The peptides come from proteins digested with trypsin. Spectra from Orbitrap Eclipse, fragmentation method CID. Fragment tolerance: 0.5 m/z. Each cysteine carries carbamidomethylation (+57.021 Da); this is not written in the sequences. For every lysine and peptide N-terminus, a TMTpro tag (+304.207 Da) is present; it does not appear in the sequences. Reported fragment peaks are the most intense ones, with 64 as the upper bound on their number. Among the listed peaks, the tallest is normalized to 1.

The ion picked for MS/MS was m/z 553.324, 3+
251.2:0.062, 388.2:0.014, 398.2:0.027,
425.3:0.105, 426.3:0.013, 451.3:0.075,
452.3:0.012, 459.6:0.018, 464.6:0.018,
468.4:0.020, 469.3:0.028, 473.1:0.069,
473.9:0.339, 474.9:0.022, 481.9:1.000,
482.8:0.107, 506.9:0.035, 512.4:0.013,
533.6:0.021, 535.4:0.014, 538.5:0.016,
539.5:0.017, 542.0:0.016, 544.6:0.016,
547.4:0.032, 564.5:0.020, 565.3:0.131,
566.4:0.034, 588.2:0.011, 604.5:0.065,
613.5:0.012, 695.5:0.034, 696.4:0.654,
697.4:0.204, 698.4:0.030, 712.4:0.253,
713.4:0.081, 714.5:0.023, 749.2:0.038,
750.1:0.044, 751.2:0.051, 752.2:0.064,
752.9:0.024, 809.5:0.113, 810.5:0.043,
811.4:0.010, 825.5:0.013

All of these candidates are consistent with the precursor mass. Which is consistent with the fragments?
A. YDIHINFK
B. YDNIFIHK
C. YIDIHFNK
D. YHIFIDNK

C, i.e. YIDIHFNK.

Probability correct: 0.99
Peak annotations: 481.9 -> y5 2+; 696.4 -> b3; 473.9 -> b5 2+; 712.4 -> y3; 697.4 -> b3 iso1; 565.3 -> y2; 809.5 -> b4; 425.3 -> y4 2+; 713.4 -> y3 iso1; 451.3 -> y1; 604.5 -> b7 2+; 810.5 -> b4 iso1; 566.4 -> y2 iso1; 695.5 -> y3-NH3; 468.4 -> b1; 452.3 -> y1 iso1